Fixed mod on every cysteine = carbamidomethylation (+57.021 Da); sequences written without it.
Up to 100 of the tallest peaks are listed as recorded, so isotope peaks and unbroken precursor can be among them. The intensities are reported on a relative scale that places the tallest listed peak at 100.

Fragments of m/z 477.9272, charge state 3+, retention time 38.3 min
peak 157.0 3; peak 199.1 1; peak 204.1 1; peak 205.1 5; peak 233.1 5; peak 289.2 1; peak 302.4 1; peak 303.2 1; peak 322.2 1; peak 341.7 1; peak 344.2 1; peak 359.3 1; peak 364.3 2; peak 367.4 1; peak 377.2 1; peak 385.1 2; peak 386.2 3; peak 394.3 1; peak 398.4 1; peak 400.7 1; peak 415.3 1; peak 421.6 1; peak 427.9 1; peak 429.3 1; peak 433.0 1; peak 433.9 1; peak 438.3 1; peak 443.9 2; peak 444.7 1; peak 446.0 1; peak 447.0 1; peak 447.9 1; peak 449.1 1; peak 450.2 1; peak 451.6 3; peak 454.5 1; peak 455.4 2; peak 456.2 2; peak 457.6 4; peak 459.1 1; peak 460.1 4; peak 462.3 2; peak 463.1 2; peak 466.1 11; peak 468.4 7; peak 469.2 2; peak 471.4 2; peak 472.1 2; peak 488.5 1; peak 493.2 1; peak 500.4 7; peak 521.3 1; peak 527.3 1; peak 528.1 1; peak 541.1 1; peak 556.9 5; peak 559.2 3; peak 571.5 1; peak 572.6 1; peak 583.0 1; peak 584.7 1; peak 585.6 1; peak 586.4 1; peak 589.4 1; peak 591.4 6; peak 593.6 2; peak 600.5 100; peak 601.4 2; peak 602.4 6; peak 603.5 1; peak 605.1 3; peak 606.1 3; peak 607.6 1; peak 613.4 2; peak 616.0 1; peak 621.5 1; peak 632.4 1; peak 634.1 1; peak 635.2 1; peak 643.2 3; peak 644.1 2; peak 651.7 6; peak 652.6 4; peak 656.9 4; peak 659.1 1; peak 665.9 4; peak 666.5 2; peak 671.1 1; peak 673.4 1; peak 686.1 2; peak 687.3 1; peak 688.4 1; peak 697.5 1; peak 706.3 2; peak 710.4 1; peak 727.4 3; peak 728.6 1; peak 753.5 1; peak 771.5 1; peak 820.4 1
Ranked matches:
- TMSLIDKPYHVK: very high, 99%
Modifications: none | Chemical formula: C65H106N16O18S | Share of listed intensity explained: 44% | Source protein: Aerobactin biosynthesis IucA/IucC family protein (NWMN_2080, A0A0H3K9W0) | Observed mass: 1430.760 Da | Residues whose order the peaks leave open: I5-K12
Fragment assignments: 600.5: y10²⁺; 500.4: y8²⁺; 233.1: b2; 205.1: a2; 556.9: y9²⁺; 665.9: y11²⁺

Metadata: The material is from Staphylococcus aureus subsp. aureus str. Newman. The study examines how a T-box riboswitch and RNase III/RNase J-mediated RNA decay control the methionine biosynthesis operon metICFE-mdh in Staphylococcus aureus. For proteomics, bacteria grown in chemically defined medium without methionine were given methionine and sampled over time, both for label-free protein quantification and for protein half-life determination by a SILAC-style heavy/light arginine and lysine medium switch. The sample: strain: Newman; material: cells; medium: chemically defined medium without methionine; treatment: methionine addition after methionine deprivation; dose: 10 mM methionine; time: 240 min after methionine addition; method: Orbitrap Elite, label-free. Digestion: trypsin. Fragmentation was done with CID. Fragment masses are of low resolution, good to about 0.5 m/z.